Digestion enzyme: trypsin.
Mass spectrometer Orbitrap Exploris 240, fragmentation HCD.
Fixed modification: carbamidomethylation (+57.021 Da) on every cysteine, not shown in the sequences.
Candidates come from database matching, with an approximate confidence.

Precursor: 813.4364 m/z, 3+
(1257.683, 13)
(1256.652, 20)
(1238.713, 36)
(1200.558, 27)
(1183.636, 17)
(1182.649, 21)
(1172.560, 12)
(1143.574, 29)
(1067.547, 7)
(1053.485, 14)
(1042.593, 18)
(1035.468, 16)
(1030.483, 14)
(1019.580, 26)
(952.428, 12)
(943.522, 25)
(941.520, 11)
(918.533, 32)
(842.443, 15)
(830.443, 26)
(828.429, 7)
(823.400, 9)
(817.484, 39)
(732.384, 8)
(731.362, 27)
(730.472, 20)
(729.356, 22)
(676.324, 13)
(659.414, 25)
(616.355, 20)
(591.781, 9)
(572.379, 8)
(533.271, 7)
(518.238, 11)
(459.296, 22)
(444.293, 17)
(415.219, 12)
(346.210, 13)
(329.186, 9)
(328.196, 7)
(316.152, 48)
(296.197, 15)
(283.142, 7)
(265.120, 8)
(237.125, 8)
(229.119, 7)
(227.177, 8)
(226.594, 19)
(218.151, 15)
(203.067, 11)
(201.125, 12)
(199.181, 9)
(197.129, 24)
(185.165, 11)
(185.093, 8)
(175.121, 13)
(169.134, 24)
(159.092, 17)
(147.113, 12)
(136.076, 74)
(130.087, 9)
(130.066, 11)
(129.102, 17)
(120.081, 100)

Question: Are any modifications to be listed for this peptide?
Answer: Yes. Present: deamidation on N5.

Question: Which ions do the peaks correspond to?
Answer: y(1) +K = 147.113 | y(2) +A = 218.151 | y(3) +Q = 346.210 | y(4) +L = 459.296 | y(5) +I = 572.379 | y(6) +S = 659.414 | y(8) +SA = 817.484 | y(9) +T = 918.533 | y(10) +T = 1019.580 | y(11) +Y = 1182.649 | b(2) +SD = 203.067 | b(3) +L = 316.152 | b(4) +V = 415.219 | b(9) = 1030.483 | b(10) +L = 1143.574 | b(11) +I = 1256.652 | y(1)-H2O = 129.102 | y(1)-NH3 = 130.087 | y(2)-NH3 = 201.125 | y(3)-NH3 = 329.186 | imm Y = 136.076 | imm W = 159.092

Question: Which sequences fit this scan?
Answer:
  SDLVN[+0.9840]GKWELIYTTSASILQAK - strong, 90%

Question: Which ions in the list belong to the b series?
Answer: b2, b3, b4, b9, b10 and b11.

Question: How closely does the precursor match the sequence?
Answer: Theoretical m/z 813.4320; mass error +5.5 ppm.